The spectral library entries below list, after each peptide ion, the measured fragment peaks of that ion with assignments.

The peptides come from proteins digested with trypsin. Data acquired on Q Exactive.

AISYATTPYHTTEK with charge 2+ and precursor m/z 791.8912
110.071 <7> [immonium H]
112.051 <6>
129.103 <9> [y1-H2O]
129.559 <4>
136.076 <19> [immonium Y]
147.112 <5> [y1]
148.599 <5>
151.340 <5>
157.134 <46> [a2]
170.597 <5>
171.962 <7>
185.129 <31> [b2]
199.920 <13>
199.932 <24>
223.107 <25> [internal SY-CO]
223.880 <5>
251.103 <22> [internal SY]
254.150 <13> [b3-H2O]
268.130 <7>
268.958 <8>
272.161 <7> [b3]
288.334 <6>
322.140 <16> [internal SYA]
339.989 <7>
377.203 <6> [y3]
418.140 <11>
425.729 <6>
545.331 <19>
615.312 <14> [y5]
618.882 <8>
624.601 <9>
747.155 <9>
857.418 <12> [y7-H2O]
875.428 <100> [y7]
966.821 <10>
1077.515 <40> [y9]
1148.561 <19> [y10]
1149.554 <30>
1398.653 <18> [y12]
How sure: very high, 99%

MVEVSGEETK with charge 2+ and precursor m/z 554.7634
84.045 <1> [immonium E-H2O]
84.081 <3> [immonium K-NH3]
86.097 <2>
102.056 <4> [immonium E]
104.053 <27> [immonium M]
110.072 <2>
129.103 <7> [y1-H2O]
130.087 <2> [y1-NH3]
145.061 <2> [internal SG]
147.113 <5> [y1]
155.118 <1>
158.100 <35>
183.113 <5>
186.095 <2>
187.072 <3> [internal GE]
201.123 <7> [internal VE-CO]
203.121 <100> [a2]
211.108 <1> [internal VE-H2O]
213.087 <1>
229.118 <8> [internal VE]
230.150 <3> [y2-H2O]
231.116 <29> [b2]
248.160 <16> [y2]
259.092 <2> [internal EE]
274.103 <8> [internal SGE]
298.140 <2>
316.114 <3> [internal GEE]
337.150 <2>
341.183 <2>
342.130 <1>
355.161 <2>
359.192 <12> [y3-H2O]
360.159 <13> [b3]
373.172 <1> [internal EVSG]
377.203 <6> [y3]
382.136 <1>
385.135 <2>
403.146 <8> [internal SGEE]
417.162 <1> [internal GEET]
465.173 <2>
484.204 <2>
486.184 <2>
488.235 <1> [y4-H2O]
502.215 <4>
504.192 <2>
506.245 <4> [y4]
563.267 <17> [y5]
603.260 <1>
613.246 <1>
631.256 <2>
632.290 <5> [y6-H2O]
650.299 <52> [y6]
731.359 <2> [y7-H2O]
749.367 <29> [y7]
842.390 <2>
860.400 <23> [y8-H2O]
878.411 <54> [y8]
977.479 <10> [y9]
1107.563 <3>
How sure: very high, 99%

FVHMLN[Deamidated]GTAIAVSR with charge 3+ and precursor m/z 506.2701
110.069 <7> [immonium H]
116.071 <2>
120.081 <12> [immonium F]
136.075 <2>
143.118 <5> [internal AV-CO]
145.061 <2>
145.097 <1>
157.133 <9> [internal AI-CO]
158.092 <6> [y1-NH3]
169.134 <19>
171.113 <2> [internal AV]
175.119 <23> [y1]
185.129 <5> [internal AI]
187.108 <1> [internal VS]
193.108 <3>
197.129 <15>
199.156 <5>
219.149 <4> [a2]
237.135 <2> [internal VH]
245.124 <13> [y2-NH3]
256.093 <2>
259.114 <3>
262.151 <11> [y2]
269.106 <10> [internal HM]
273.119 <2>
310.213 <2>
343.209 <2> [y3-H2O]
344.193 <4> [y3-NH3]
361.219 <30> [y3]
364.181 <4>
366.193 <3> [b3-H2O]
381.249 <1>
382.190 <3> [internal HML]
384.203 <32> [b3]
389.214 <3>
414.246 <1> [y4-H2O]
432.257 <100> [y4]
439.246 <2>
460.252 <16>
487.247 <5> [a4]
497.218 <5> [internal HMLN[Deamidated]]
515.245 <18> [b4]
545.341 <44> [y5]
573.336 <49>
600.332 <4> [a5]
616.378 <18> [y6]
628.329 <18> [b5]
637.276 <4>
672.405 <18>
680.320 <1>
701.420 <2>
708.311 <2>
743.352 <4> [b6]
769.455 <74>
800.375 <9> [b7]
800.483 <1>
857.398 <1>
883.411 <13> [b8-H2O]
901.427 <7> [b8]
926.447 <9>
936.435 <1>
944.459 <1> [a9]
954.450 <13> [b9-H2O]
972.460 <12> [b9]
How sure: very high, 99%

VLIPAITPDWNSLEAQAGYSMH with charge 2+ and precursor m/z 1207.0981
170.101 <3>
185.165 <16> [a2]
213.160 <31> [b2]
215.139 <4> [internal IT]
254.186 <6>
268.166 <4>
270.145 <5>
282.181 <40> [internal IPA]
287.117 <5> [y2]
326.243 <5> [b3]
337.200 <4>
353.255 <3>
355.234 <4>
365.218 <19>
374.149 <10> [y3]
381.250 <14>
383.229 <24> [internal PAIT]
395.265 <4> [internal LIPA]
399.166 <3> [internal PDW]
464.288 <4>
466.338 <5> [a5]
482.297 <5>
494.334 <15> [b5]
513.209 <9> [internal PDWN]
537.213 <4> [y4]
577.372 <4>
594.234 <18> [y5]
595.382 <8>
600.242 <3> [internal PDWNS]
665.271 <22> [y6]
695.315 <5>
713.324 <4> [internal PDWNSL]
775.319 <4> [y7-H2O]
776.304 <12> [y7-NH3]
793.327 <7> [y7]
825.340 <3>
842.368 <7>
864.367 <31> [y8]
913.409 <6>
975.397 <4> [y9-H2O]
993.408 <19> [y9]
1024.439 <3>
1041.463 <6>
1106.492 <11> [y10]
1112.500 <7>
1142.506 <3>
1169.523 <3>
1193.524 <21> [y11]
1290.539 <4> [y12-NH3]
1307.570 <15> [y12]
1309.566 <3>
1332.576 <3>
1476.621 <4> [y13-NH3]
1493.646 <22> [y13]
1608.677 <8> [y14]
1687.710 <9> [y15-H2O]
1705.729 <100> [y15]
1762.745 <3>
1789.749 <4> [y16-NH3]
1806.775 <29> [y16]
1919.865 <3> [y17]
1990.891 <3> [y18]
2086.963 <5>
2087.941 <21> [y19]
How sure: very high, 99%

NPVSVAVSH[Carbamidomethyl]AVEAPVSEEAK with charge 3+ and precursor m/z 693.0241
147.113 <10> [y1]
167.093 <4>
169.134 <13> [internal PV-CO]
183.149 <9>
184.108 <5> [a2]
195.076 <9> [b2-NH3]
197.129 <5> [internal PV]
211.144 <12>
212.103 <8> [b2]
217.082 <4> [internal SE]
218.150 <16> [y2]
252.135 <9>
258.145 <4> [internal SVA]
266.151 <8> [internal PVS-H2O]
284.161 <6> [internal PVS]
286.139 <5>
293.161 <8> [b3-H2O]
294.145 <27> [b3-NH3]
304.129 <13>
311.172 <15> [b3]
329.182 <8> [y3-H2O]
336.157 <4>
347.192 <6> [y3]
380.193 <6>
452.224 <6> [internal AVSH[Carbamidomethyl]]
523.265 <6>
542.247 <4> [internal PVSEE]
551.293 <4>
563.268 <16> [y5]
613.284 <4> [internal PVSEEA]
620.317 <4>
622.331 <7>
638.326 <4>
655.353 <9>
709.362 <9>
751.376 <12>
759.389 <35> [y7]
773.377 <5>
791.402 <5>
808.432 <12>
822.411 <16>
827.403 <4>
830.426 <16> [y8]
914.432 <13>
921.482 <6>
937.476 <17>
959.471 <20> [y9]
1008.510 <29>
1018.531 <7>
1058.536 <23> [y10]
1061.501 <18>
1107.579 <9>
1129.577 <25> [y11]
1174.586 <5>
1204.627 <11>
1323.654 <19> [y12]
1410.683 <29> [y13]
1509.754 <20> [y14]
1548.863 <8>
1549.747 <5>
1580.792 <72> [y15]
1679.862 <24> [y16]
1766.893 <100> [y17]
1865.966 <20> [y18]
How sure: high, 90%